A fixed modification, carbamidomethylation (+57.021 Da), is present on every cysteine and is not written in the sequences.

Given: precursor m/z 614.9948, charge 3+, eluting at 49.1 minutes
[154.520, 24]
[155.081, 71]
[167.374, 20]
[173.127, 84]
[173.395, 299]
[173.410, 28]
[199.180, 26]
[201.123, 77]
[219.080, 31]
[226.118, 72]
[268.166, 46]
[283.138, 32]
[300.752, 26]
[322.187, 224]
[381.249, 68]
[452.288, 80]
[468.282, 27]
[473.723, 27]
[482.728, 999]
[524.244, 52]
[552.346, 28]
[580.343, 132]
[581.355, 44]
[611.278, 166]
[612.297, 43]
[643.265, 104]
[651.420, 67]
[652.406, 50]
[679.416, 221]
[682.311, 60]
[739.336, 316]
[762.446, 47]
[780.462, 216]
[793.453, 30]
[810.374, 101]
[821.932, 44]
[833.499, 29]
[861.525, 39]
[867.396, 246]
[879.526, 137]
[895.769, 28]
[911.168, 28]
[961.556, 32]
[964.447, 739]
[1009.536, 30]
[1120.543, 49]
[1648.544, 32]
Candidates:
- VTPGLIAAGVPGAGASSDFR (confidence 99%)
Mods: none
Molecular formula: C81H131N23O26
Mass error: -0.5 ppm
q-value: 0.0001
Protein: FtsX-like permease family protein (FEAC_14960, A0A0D8FUV1)
Protein's organism: Ferrimicrobium acidiphilum
Residues whose order the peaks leave open: V1-T2, P3-L5, I6-A7, S17-D18, F19-R20
Explained peaks: {"155.08": "int PG", "173.13": "a2", "201.12": "b2", "226.12": "int PGA", "268.17": "int PGL", "283.14": "int PGAG", "322.19": "y2", "381.25": "int PGLI", "452.29": "int PGLIA", "468.28": "b5", "473.72": "y10-H2O++", "482.73": "y10++", "524.24": "y4", "611.28": "y5", "652.41": "b7", "682.31": "y6", "739.34": "y7", "762.45": "b9-H2O", "780.46": "b9", "810.37": "y8", "821.93": "y18++", "861.53": "b10-H2O", "867.40": "y9", "879.53": "b10", "964.45": "y10", "1120.54": "y12"}

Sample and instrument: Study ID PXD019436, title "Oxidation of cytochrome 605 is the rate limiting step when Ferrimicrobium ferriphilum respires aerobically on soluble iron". This sample is of Ferrimicrobium acidiphilum DSM 19497 origin. Sample conditions: run type: fraction series; strain: DSM 19497; material: cells; fraction: basic reverse phase fraction 12. Proteolysis was carried out with trypsin. Precursors were fragmented using HCD; instrument: Orbitrap Fusion.